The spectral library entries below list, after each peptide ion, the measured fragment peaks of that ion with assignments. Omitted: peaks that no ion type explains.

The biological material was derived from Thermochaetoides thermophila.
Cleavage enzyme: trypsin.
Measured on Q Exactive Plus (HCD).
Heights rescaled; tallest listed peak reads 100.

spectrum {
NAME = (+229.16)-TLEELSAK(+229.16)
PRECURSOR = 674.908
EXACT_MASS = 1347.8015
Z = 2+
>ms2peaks
230.170 100% tag ion, 303.222 8% a1, 331.217 21% b1, 376.274 56% y1, 444.301 11% b2
447.311 14% y2, 534.344 23% y3, 573.344 20% b3, 647.428 18% y4, 665.905 24% prec-H2O^2
702.387 32% b4, 776.471 20% y5, 815.472 16% b5, 902.500 18% b6, 905.515 23% y6
1018.599 16% y7
}
Certainty: 99%

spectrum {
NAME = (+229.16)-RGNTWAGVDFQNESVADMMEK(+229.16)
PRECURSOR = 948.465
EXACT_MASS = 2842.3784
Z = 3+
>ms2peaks
230.170 27% tag ion, 376.275 33% y1, 486.762 15% b7^2, 505.317 27% y2, 536.298 8% b8^2
593.811 100% b9^2, 636.357 33% y3, 667.343 14% b10^2, 731.373 29% b11^2, 767.398 43% y4
788.395 35% b12^2, 852.917 41% b13^2, 882.426 56% y5, 887.425 29% b14-H2O^2, 896.433 38% b14^2
915.498 14% b6, 937.458 13% b15-NH3^2, 945.966 14% b15^2, 953.461 84% y6, 972.519 10% b7
981.485 8% b16^2, 1030.484 10% b17-NH3^2, 1038.999 29% b17^2, 1043.590 10% a8, 1052.530 28% y7
1071.591 10% b8, 1139.561 28% y8, 1186.615 35% b9, 1268.605 10% y9, 1382.652 9% y10
}
Certainty: 99%

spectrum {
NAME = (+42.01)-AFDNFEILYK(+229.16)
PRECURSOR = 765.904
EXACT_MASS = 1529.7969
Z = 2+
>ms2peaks
120.080 49% Imm-F, 230.077 7% internal DN, 230.170 21% tag ion, 234.123 5% internal NF-CO, 261.123 20% b2
262.118 5% internal NF, 263.102 38% internal FD, 277.118 6% internal FE, 376.149 18% b3, 376.275 67% y1
377.144 42% internal FDN, 391.161 7% internal NFE, 490.193 17% b4, 506.185 5% internal DNFE, 539.338 100% y2
637.262 41% b5, 652.422 99% y3, 749.276 7% b6-NH3, 876.535 9% y5-H2O, 894.548 45% y5
1041.613 13% y6, 1155.657 5% y7
}
Certainty: 99%

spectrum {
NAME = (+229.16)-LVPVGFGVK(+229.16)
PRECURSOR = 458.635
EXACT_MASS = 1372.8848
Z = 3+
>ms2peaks
120.080 55% Imm-F, 157.097 1% internal VG, 177.102 11% internal GF-CO, 205.097 6% internal GF, 230.170 9% tag ion
254.149 2% internal PVG, 262.118 3% internal GFG, 315.258 5% a1, 343.253 20% b1, 376.275 60% y1
414.327 6% a2, 442.321 100% b2, 452.630 1% prec-H2O^3, 452.965 1% prec-H2O^3 isotope, 475.343 19% y2
514.354 1% y3-H2O, 532.364 63% y3, 539.374 5% b3, 610.448 7% a4, 638.443 17% b4
667.470 2% a5, 679.433 6% y4, 695.464 49% b5, 736.454 17% y5, 814.538 2% a6
835.524 1% y6, 842.533 3% b6, 899.554 7% b7
}
Certainty: 99%

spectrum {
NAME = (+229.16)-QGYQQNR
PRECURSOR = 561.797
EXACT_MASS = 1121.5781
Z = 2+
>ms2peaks
101.070 12% Imm-Q, 112.086 15% Imm-R-NH3, 158.092 14% y1-NH3, 175.118 60% y1, 230.169 72% tag ion
272.135 25% y2-NH3, 330.234 24% a1, 358.227 54% b1, 415.249 37% b2, 545.276 12% y4
550.320 22% a3, 552.790 27% prec-H2O^2, 553.281 89% prec-NH3^2, 578.312 93% b3, 678.376 14% a4
706.370 83% b4, 708.337 18% y5, 765.362 100% y6, 806.432 12% a5, 834.429 59% b5
948.472 46% b6
}
Certainty: 99%